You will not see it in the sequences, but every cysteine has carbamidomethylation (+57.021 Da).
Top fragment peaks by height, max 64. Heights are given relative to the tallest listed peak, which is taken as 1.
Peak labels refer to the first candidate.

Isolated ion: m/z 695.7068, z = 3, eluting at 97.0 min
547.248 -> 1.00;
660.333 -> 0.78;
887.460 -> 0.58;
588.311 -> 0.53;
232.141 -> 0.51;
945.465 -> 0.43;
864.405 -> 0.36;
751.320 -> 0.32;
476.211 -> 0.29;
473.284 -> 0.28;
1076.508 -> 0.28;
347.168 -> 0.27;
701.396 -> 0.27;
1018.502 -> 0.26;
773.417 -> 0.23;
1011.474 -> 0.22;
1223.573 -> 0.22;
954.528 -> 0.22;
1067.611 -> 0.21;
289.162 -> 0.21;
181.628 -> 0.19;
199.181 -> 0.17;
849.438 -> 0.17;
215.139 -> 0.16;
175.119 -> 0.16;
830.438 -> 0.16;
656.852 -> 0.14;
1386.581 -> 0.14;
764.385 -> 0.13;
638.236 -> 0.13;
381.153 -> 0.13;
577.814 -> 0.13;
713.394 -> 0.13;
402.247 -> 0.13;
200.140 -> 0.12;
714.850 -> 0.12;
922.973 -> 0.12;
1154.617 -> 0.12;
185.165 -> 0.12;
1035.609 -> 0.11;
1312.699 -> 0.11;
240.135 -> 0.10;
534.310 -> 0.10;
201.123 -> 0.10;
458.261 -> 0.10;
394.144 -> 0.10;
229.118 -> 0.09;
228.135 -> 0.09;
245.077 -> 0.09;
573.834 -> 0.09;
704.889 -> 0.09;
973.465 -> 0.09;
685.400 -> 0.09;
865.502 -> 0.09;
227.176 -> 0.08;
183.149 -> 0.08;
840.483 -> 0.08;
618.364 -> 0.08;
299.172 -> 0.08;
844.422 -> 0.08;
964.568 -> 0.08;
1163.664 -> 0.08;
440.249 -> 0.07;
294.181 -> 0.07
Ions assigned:
175.119 y1+
232.141 y2+
347.168 y3+
476.211 y4+
547.248 y5+
660.333 y6+
773.417 y7+
887.460 y8+
1018.502 y9+
458.261 b4+
840.483 b8+
954.528 b9+
1067.611 b10+
534.310 b10++
1312.699 b12+
656.852 b12++
713.394 b13++
849.438 y16-NH3++
240.135 b2-H2O+
440.249 b4-H2O+
199.181 int. LL-CO
200.140 int. NL-CO
201.123 int. LS
215.139 int. LT
227.176 int. LL
228.135 int. NL
245.077 int. EN[+0.9840]
299.172 int. ANL
Potential peptides: {"EKLSPLTANLMNLLAEN[+0.9840]GR": "high"}
Chemical formula: C89H153N25O30S | Calculated mass: 2084.0936 Da | Matched intensity: 52% | Observed mass: 2084.099 Da | Residues whose order the peaks leave open: E1-S4, P5-A8

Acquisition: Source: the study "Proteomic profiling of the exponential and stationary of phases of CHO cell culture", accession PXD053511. Sample: Cricetulus griseus. Protein cleavage by trypsin. MS/MS on Orbitrap Eclipse, fragmentation by HCD.